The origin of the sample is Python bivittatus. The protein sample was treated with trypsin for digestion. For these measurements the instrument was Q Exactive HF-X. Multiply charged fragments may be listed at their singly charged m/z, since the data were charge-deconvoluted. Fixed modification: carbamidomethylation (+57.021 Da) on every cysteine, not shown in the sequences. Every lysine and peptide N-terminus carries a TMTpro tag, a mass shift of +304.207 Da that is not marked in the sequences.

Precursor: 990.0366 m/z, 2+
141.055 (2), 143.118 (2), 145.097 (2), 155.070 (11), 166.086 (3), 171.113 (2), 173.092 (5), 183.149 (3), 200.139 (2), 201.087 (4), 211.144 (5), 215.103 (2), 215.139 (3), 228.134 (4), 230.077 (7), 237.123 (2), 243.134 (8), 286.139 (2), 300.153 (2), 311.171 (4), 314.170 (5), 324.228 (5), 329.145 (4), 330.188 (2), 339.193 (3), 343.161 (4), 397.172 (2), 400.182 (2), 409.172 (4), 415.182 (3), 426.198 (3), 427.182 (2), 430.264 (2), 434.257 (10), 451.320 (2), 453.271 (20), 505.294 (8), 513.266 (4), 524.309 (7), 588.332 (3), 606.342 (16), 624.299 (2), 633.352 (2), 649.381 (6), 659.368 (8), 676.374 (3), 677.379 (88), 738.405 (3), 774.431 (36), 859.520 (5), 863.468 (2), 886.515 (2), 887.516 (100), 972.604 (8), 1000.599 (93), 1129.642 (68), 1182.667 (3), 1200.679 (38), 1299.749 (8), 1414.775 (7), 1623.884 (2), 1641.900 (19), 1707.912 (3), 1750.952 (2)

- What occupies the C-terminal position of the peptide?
  F, that is, phenylalanine.

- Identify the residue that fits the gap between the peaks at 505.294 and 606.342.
  The distance between the peaks is 101.048, which fits the residue mass of threonine (T), 101.048.

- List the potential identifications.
  * EATAPLIEAVDNLTAF, 99%

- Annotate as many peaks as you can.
  143.118: int. AV-CO
145.097: int. AT-CO
166.086: y1
171.113: int. AV
173.092: int. AT
183.149: int. PL-CO
200.139: int. NL-CO
201.087: int. EA
211.144: int. PL
215.103: int. VD
215.139: int. LT
228.134: int. NL
230.077: int. DN
237.123: y2
243.134: int. IE
286.139: int. AVD
300.153: int. EAV
314.170: int. IEA
324.228: int. PLI
329.145: int. VDN
343.161: int. DNL
400.182: int. AVDN
415.182: int. EAVD
434.257: b1
453.271: int. PLIE
505.294: b2
524.309: int. PLIEA
588.332: b3-H2O
606.342: b3
649.381: a4
659.368: b4-H2O
677.379: b4
774.431: b5
859.520: a6
887.516: b6
972.604: a7
1000.599: b7
1129.642: b8
1182.667: b9-H2O
1200.679: b9
1299.749: b10
1414.775: b11
1623.884: b13-H2O
1641.900: b13